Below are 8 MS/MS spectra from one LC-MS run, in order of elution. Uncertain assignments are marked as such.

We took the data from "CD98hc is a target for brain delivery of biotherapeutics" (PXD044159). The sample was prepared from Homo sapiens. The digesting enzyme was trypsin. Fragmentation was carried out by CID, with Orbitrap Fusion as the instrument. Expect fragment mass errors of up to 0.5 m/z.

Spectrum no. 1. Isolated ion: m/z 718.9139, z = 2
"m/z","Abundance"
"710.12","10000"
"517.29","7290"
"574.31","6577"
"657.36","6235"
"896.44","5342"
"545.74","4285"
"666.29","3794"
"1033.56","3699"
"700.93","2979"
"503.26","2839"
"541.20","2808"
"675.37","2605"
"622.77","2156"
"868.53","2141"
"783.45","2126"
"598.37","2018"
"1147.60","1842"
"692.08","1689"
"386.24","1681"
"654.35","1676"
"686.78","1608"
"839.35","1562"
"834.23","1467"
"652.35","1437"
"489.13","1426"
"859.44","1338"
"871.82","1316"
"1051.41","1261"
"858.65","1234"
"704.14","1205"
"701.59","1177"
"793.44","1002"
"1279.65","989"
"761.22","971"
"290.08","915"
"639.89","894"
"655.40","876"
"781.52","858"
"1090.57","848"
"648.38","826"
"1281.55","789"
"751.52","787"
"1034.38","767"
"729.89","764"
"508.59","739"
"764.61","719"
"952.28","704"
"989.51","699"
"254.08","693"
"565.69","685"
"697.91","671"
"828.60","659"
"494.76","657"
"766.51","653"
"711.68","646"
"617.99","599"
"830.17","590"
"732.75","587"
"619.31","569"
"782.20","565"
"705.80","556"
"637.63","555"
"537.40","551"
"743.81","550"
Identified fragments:
- y3+, 290.08
- y6+, 541.20
- y7+, 654.35
- y8+, 782.20
- y9+, 839.35
- y11+, 1051.41
- b1+, 386.24
- b3+, 598.37
- b4+, 655.40
- b5+, 783.45
- b6+, 896.44
- b7+, 1033.56
- b8+, 1090.57
- b8++, 545.74
- b9+, 1147.60
- b9++, 574.31
- b11++, 666.29
- b5-NH3+, 766.51
- a6+, 868.53
- b7++ or y11-H2O++, 517.29
- precursor-H2O++, 710.12
- b7+ 13C, 1034.38
Proposed peptide: [+229.1629]-RVLGQLHGGPSS (very strong)
Formula: C59[13C]4H106N19[15N]O18
Cleavages seen: 9 of 11
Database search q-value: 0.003

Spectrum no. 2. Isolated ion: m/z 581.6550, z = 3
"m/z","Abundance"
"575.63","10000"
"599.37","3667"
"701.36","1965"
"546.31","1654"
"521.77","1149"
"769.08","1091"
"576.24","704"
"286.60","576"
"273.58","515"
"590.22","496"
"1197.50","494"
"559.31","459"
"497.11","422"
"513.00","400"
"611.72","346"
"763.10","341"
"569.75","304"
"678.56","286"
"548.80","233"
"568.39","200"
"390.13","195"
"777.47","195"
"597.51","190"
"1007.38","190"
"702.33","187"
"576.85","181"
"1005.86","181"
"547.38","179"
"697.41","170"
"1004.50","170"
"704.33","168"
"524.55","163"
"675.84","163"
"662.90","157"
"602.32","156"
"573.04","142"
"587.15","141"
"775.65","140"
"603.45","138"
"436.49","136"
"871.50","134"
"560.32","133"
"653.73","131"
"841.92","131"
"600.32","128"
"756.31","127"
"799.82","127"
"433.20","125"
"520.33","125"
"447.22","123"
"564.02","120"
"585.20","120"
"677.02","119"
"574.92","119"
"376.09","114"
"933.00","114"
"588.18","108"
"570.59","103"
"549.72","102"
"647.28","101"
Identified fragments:
- y3+, 546.31
- y3++, 273.58
- y9++, 521.77
- b5+, 701.36
- b10++, 548.80
- b11+, 1197.50
- b11++, 599.37
- y9-H2O++, 513.00
- b11-H2O++, 590.22
- precursor-H2O+++, 575.63
- y3+ 13C, 547.38
- b5+ 13C, 702.33
Proposed peptide: [+229.1629]-GMP[+15.9949]GLP[+15.9949]GPAGTP[+15.9949]GK[+229.1629] (moderate)

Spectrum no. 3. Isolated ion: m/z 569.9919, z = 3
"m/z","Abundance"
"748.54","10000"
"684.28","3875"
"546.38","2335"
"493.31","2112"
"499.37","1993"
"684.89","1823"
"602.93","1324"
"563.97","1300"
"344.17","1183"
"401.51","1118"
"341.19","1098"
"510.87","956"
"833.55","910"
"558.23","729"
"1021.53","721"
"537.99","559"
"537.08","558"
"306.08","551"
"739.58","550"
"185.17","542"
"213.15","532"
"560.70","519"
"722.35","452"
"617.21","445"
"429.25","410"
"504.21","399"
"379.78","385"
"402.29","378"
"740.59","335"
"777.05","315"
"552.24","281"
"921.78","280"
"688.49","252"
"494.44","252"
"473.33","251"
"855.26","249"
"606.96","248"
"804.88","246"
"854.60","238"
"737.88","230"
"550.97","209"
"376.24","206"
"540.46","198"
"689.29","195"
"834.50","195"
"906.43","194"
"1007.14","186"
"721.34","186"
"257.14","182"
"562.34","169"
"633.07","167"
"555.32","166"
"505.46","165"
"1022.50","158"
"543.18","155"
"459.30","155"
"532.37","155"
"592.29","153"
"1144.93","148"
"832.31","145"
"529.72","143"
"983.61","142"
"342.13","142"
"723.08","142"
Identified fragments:
- y1+, 376.24
- y4++, 344.17
- y5++, 379.78
- y6++, 429.25
- y7++, 510.87
- y8++, 546.38
- y9++, 602.93
- y10++, 684.28
- y11++, 748.54
- y11+++, 499.37
- y12++, 804.88
- b2+, 213.15
- b3+, 341.19
- b4+, 504.21
- b5+, 617.21
- b6+, 688.49
- b9+, 1021.53
- y11-H2O+++, 493.31
- b7-H2O+, 833.55
- a2+, 185.17
- precursor-H2O+++, 563.97
- b7-H2O+ 13C, 834.50
- b9+ 13C, 1022.50
Proposed peptide: VIQYLAYVASSHK[+229.1629] (very strong)
Formula: C77[13C]4H127N18[15N]O21
Cleavages seen: 10 of 12
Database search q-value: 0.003
Protein match: Myosin-9 (MYH9, P35579)
Residues: 187-199

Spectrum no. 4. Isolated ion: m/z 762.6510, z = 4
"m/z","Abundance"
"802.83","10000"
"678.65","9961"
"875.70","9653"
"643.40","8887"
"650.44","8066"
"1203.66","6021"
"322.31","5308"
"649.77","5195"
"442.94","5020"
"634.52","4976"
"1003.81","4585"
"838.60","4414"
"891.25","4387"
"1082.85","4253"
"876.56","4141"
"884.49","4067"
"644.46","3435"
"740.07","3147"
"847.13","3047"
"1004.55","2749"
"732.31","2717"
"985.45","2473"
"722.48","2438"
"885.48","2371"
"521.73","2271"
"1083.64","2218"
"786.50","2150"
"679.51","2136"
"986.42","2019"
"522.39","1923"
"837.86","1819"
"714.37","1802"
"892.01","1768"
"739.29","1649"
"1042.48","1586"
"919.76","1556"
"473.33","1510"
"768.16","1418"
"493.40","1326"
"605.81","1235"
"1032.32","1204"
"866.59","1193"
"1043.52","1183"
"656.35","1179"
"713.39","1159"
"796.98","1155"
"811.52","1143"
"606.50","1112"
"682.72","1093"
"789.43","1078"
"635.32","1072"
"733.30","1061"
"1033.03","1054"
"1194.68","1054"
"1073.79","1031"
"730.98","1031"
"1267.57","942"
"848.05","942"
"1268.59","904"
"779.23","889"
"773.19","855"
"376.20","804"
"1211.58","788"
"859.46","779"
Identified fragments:
- y1+, 376.20
- y2+, 473.33
- y4+, 643.40
- y4++, 322.31
- y5+, 714.37
- y7+, 884.49
- y7++, 442.94
- y11++, 649.77
- y12++, 678.65
- y17++, 891.25
- y18++, 919.76
- y20++, 1003.81
- y21++, 1032.32
- b6+, 732.31
- b7+, 789.43
- b9+, 985.45
- b10+, 1042.48
- b13+, 1267.57
- b15++, 739.29
- b16++, 768.16
- b17++, 811.52
- b18++, 847.13
- b19++, 875.70
- b23++, 1082.85
- b18-H2O++, 837.86
- b19-H2O++ or y7-H2O+, 866.59
- y4+ 13C, 644.46
- b6+ 13C, 733.30
- y7+ 13C, 885.48
- b10+ 13C, 1043.52
- b13+ 13C, 1268.59
Proposed peptide: [+229.1629]-GSDGSVGPVGPAGPIGSAGPP[+15.9949]GFP[+15.9949]GAP[+15.9949]GPK[+229.1629] (very weak)

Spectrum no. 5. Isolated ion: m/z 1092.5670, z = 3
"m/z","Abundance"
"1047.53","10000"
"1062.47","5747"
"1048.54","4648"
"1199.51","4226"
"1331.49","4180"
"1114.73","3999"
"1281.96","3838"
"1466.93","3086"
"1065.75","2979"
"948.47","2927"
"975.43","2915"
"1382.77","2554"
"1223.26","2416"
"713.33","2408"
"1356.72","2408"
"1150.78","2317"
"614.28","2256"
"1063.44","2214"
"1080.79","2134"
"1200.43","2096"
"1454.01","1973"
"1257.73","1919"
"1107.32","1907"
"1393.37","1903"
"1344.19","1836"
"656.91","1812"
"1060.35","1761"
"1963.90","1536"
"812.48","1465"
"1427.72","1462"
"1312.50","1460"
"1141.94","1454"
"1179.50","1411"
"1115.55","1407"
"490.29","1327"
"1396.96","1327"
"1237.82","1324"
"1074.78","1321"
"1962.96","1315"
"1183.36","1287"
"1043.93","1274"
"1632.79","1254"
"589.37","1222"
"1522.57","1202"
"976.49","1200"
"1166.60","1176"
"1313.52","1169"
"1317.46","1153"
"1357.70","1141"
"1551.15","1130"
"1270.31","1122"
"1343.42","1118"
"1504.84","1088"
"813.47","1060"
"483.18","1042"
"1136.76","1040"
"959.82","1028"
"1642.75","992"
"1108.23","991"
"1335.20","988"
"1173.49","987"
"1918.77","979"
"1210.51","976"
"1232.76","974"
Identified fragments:
- y4+, 483.18
- y5+, 614.28
- y6+, 713.33
- y7+, 812.48
- y8+, 975.43
- y9+, 1062.47
- y10+, 1199.51
- y11+, 1312.50
- y11++, 656.91
- y12+, 1427.72
- y14+, 1642.75
- y16+, 1918.77
- y16++, 959.82
- y19++, 1114.73
- y25++, 1393.37
- y26++, 1466.93
- b2+, 490.29
- b3+, 589.37
- b7+, 948.47
- b8+, 1047.53
- b10+, 1257.73
- b11+, 1356.72
- b13+, 1632.79
- b16+, 1962.96
- b18++, 1107.32
- b19++, 1150.78
- b21++, 1281.96
- b22++, 1331.49
- b23++, 1396.96
- b24++, 1454.01
- b25++, 1522.57
- b26++, 1551.15
- b20-H2O++, 1223.26
- y8+ 13C, 976.49
- b8+ 13C, 1048.54
- y9+ 13C, 1063.44
- y10+ 13C, 1200.43
- y11+ 13C, 1313.52
- b11+ 13C, 1357.70
- b16+ 13C, 1963.90
Proposed peptide: [+229.1629]-IFVGSSQVPIVFENTDLHSYVVMNHGR at M+1 (very strong)
Formula: C145[13C]4H229N38[15N]O42S
Cleavages seen: 20 of 26
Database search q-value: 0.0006
Protein match: Nidogen-1 (NID1, P14543)
Residues: 442-468

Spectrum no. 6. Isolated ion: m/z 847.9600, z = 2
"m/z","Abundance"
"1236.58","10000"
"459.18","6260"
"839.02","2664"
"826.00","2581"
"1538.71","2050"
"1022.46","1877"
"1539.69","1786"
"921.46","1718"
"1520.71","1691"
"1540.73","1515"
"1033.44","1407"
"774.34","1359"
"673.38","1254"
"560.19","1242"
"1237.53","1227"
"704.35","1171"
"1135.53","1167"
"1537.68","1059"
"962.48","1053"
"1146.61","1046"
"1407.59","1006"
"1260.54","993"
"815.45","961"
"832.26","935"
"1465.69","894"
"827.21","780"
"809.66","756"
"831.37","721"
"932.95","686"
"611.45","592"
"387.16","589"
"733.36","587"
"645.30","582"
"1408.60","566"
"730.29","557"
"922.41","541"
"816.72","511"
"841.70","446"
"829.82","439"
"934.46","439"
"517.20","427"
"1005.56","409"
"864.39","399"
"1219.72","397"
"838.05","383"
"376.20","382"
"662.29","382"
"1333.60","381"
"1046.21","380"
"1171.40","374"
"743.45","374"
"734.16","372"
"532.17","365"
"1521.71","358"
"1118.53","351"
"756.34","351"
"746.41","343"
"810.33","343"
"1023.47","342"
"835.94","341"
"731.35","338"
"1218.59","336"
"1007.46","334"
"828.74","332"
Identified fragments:
- y5+, 662.29
- y6+, 733.36
- y7+, 864.39
- y8+, 921.46
- y9+, 1022.46
- y10+, 1135.53
- y11+, 1236.58
- b3+, 459.18
- b4+, 560.19
- b5+, 673.38
- b6+, 774.34
- b7+, 831.37
- b8+, 962.48
- b9+, 1033.44
- b10+, 1146.61
- b11+, 1260.54
- b12+, 1407.59
- b13+, 1520.71
- y11-H2O+, 1218.59
- y12-H2O+, 1333.60
- b6-H2O+, 756.34
- a6+, 746.41
- a8+, 934.46
- precursor-H2O++, 839.02
- y8+ 13C, 922.41
- y9+ 13C, 1023.47
- y11+ 13C, 1237.53
- b13+ 13C, 1521.71
Proposed peptide: [+229.1629]-GGN[+0.9840]TLTGMALNFIR (very strong)
Formula: C71[13C]4H124N19[15N]O22S
Cleavages seen: 11 of 13
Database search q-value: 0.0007
Protein match: Collagen alpha-1(XII) chain (COL12A1, Q99715)
Residues: 1273-1286

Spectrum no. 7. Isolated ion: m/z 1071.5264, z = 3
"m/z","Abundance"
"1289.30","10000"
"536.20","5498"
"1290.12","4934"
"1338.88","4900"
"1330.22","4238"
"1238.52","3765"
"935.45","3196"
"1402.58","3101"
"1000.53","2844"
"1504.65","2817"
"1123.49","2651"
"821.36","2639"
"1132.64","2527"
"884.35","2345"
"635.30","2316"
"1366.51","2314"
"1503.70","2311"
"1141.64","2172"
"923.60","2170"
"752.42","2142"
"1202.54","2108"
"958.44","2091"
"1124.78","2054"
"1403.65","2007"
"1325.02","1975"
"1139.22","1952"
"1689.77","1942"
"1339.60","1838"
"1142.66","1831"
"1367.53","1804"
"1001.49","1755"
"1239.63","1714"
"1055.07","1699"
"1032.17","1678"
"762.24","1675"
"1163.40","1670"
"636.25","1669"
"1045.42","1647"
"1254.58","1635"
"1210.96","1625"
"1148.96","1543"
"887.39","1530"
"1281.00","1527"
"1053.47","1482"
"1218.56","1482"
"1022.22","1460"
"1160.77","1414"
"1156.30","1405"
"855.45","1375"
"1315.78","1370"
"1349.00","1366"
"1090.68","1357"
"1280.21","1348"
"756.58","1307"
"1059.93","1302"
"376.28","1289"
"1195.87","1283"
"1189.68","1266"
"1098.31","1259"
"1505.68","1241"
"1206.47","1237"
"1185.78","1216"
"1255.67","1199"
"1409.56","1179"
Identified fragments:
- y1+, 376.28
- y2+, 536.20
- y3+, 635.30
- y4+, 821.36
- y5+, 935.45
- y7+, 1123.49
- y8+, 1238.52
- y9+, 1366.51
- y22++, 1349.00
- b5+, 884.35
- b8+, 1218.56
- b10+, 1402.58
- b11+, 1503.70
- b13+, 1689.77
- b15++, 923.60
- b17++, 1045.42
- b19++, 1139.22
- b20++, 1195.87
- b21++, 1289.30
- b22++, 1338.88
- y11-H2O+, 1504.65
- b21-H2O++, 1280.21
- b23-H2O++, 1409.56
- y8+ 13C, 1239.63
- y9+ 13C, 1367.53
- b10+ 13C, 1403.65
Proposed peptide: [+229.1629]-VWQIQSC[+57.0215]SALTGEGVQDGMNWVC[+57.0215]K[+229.1629] at M+1 (weak); else [+229.1629]-VWQIQSC[+57.0215]SALTGEGVQ[+0.9840]DGMNWVC[+57.0215]K[+229.1629] (very weak)
Protein match: ADP-ribosylation factor-like protein 3 (ARL3, P36405)
Residues: 152-175

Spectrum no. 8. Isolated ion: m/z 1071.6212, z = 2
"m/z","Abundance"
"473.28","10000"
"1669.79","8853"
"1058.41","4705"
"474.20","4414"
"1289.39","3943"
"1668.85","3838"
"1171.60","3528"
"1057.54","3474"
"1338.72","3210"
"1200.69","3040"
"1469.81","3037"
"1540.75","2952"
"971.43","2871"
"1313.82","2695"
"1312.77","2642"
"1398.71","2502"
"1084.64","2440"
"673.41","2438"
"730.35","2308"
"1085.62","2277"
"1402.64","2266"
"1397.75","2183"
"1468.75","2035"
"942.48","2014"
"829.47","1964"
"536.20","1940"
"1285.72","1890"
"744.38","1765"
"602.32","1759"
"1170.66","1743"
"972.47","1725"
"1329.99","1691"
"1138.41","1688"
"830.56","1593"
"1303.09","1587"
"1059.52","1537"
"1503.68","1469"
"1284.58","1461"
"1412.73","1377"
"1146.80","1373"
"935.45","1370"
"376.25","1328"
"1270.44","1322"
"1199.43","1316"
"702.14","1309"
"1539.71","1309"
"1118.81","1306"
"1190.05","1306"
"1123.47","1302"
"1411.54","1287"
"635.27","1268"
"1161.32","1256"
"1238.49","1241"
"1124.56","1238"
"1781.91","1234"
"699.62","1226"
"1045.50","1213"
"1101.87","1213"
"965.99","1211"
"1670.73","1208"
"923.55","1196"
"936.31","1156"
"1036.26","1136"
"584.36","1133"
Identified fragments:
- y1+, 376.25
- y2+, 473.28
- y4+, 673.41
- y5+, 744.38
- y7+, 972.47
- y8+, 1085.62
- y9+, 1200.69
- y10+, 1313.82
- y11+, 1412.73
- y14+, 1668.85
- y15+, 1781.91
- b5+, 730.35
- b6+, 829.47
- b7+, 942.48
- b8+, 1057.54
- b9+, 1170.66
- b10+, 1285.72
- b11+, 1398.71
- b12+, 1469.81
- b14+, 1669.79
- y3-H2O+ or b4-H2O+, 584.36
- y3+ or b4+, 602.32
- y12+ or b13+, 1540.75
- b14+ 13C, 1670.73
Proposed peptide: [+229.1629]-MIAGQVLDIN[+0.9840]LAAEPK[+229.1629] (moderate); else [+229.1629]-MIAGQVLDINLAAEPK[+229.1629] at M+1 (very weak)
Protein match: Heterogeneous nuclear ribonucleoproteins C1/C2 (HNRNPC, P07910)
Residues: 74-89